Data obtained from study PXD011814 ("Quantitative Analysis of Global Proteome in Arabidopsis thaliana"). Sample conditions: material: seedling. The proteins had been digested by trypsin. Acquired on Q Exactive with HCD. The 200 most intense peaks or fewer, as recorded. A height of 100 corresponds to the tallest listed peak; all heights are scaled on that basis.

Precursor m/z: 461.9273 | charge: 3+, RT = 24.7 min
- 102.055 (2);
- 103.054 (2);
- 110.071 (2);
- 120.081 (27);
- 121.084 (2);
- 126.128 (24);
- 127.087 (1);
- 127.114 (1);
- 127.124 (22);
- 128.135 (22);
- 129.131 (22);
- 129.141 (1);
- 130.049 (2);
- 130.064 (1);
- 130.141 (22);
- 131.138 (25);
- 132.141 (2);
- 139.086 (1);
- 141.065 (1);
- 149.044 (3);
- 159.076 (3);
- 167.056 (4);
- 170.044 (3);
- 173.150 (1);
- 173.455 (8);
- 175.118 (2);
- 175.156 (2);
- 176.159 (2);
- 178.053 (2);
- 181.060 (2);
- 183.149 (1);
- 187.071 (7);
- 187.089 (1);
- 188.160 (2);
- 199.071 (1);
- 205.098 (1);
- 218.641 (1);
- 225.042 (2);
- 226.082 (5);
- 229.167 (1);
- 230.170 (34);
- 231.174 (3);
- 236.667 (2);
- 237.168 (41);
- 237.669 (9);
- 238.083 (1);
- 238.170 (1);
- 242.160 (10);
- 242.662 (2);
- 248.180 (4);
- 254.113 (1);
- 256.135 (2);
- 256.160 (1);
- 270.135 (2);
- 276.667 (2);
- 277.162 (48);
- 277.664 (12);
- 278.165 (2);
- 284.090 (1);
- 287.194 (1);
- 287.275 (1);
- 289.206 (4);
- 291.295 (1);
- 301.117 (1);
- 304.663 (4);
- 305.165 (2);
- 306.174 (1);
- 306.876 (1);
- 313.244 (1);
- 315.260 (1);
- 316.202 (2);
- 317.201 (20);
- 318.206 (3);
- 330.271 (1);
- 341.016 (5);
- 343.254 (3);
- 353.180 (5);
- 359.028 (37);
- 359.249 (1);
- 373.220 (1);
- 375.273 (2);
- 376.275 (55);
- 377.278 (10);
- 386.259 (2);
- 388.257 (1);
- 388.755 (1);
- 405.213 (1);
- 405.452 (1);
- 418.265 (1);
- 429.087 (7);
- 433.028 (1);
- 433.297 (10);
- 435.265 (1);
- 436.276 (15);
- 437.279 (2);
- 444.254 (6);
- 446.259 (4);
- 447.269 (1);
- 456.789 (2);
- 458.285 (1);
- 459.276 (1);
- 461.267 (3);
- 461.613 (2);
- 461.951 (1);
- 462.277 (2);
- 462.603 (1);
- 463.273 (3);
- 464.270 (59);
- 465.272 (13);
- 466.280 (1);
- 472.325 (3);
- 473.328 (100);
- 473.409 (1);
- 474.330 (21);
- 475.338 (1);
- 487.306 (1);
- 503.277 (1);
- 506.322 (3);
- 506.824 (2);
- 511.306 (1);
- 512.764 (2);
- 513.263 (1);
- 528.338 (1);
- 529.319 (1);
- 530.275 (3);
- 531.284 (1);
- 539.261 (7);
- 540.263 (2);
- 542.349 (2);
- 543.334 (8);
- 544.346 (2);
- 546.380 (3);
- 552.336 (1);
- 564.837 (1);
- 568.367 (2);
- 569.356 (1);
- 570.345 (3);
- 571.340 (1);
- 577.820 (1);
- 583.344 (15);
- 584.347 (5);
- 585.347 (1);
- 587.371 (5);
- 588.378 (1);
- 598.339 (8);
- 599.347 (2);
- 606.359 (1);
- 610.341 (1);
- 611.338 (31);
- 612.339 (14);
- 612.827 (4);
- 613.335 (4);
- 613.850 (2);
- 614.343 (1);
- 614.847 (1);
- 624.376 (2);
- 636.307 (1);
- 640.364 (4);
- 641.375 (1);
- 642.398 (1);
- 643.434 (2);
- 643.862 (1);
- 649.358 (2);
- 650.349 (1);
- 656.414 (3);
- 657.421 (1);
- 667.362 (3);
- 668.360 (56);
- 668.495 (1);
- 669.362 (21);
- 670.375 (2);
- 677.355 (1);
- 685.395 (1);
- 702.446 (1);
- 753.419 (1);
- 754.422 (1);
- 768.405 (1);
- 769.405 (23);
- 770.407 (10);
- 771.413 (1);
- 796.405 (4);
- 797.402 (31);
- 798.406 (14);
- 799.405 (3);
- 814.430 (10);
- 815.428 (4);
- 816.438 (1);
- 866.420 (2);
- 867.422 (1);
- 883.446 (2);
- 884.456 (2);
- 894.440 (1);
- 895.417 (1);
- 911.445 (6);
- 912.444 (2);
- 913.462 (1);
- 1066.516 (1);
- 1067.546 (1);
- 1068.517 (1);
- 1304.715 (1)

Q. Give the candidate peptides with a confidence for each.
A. [TMT6plex]-SFFGENPK[TMT6plex] (0.99)

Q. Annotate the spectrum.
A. 102.055 = imm E, 120.081 = imm F, 121.084 = imm F iso1, 126.128 = reporter, 127.124 = reporter, 128.135 = reporter, 129.131 = reporter, 129.141 = reporter, 130.141 = reporter, 131.138 = reporter, 132.141 = reporter iso1, 159.076 = GE-CO internal, 187.071 = GE internal, 205.098 = FG internal, 230.170 = tag ion, 231.174 = tag ion iso1, 237.168 = y2^2+, 237.669 = y2^2+ iso1, 238.170 = y2^2+ iso2, 289.206 = a1, 317.201 = b1, 318.206 = b1 iso1, 359.249 = y1-NH3, 376.275 = y1, 377.278 = y1 iso1, 436.276 = a2, 437.279 = a2 iso1, 446.259 = b2-H2O, 464.270 = b2, 465.272 = b2 iso1, 466.280 = b2 iso2, 473.328 = y2, 474.330 = y2 iso1, 475.338 = y2 iso2, 570.345 = y3-NH3, 583.344 = a3, 584.347 = a3 iso1, 585.347 = a3 iso2, 587.371 = y3, 588.378 = y3 iso1, 611.338 = b3, 612.339 = b3 iso1, 640.364 = a4, 650.349 = b4-H2O, 668.360 = b4, 669.362 = b4 iso1, 769.405 = a5, 770.407 = a5 iso1, 771.413 = a5 iso2, 797.402 = b5, 798.406 = b5 iso1, 799.405 = b5 iso2, 883.446 = a6, 884.456 = a6 iso1, 911.445 = b6, 912.444 = b6 iso1